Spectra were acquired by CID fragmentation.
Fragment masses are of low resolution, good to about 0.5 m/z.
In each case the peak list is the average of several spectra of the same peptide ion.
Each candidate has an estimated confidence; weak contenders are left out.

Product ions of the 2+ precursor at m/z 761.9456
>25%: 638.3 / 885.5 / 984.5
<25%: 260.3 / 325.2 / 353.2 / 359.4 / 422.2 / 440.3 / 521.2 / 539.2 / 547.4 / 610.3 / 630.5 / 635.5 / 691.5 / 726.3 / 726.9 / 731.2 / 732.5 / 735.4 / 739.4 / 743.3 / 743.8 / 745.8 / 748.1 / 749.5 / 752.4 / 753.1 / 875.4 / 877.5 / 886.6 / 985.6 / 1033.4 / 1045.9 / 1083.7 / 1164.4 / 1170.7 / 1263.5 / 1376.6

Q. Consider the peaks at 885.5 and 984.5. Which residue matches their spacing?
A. A difference of 99.0 is observed; it matches valine (V), residue mass 99.1.

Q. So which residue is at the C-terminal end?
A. The residue is lysine (K).

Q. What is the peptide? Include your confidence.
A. Q[Gln->pyro-Glu]AAVSVVPSASALVIK, 99%

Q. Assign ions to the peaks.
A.
325.2 a4
353.2 b4
422.2 b5-H2O
440.3 b5
521.2 b6-H2O
539.2 b6
630.5 y6
638.3 b7
735.4 b8
753.1 precursor-H2O^2
875.4 b10-H2O
885.5 y9
886.6 y9 13C
984.5 y10
985.6 y10 13C
1083.7 y11
1164.4 b13
1170.7 y12
1263.5 b14
1376.6 b15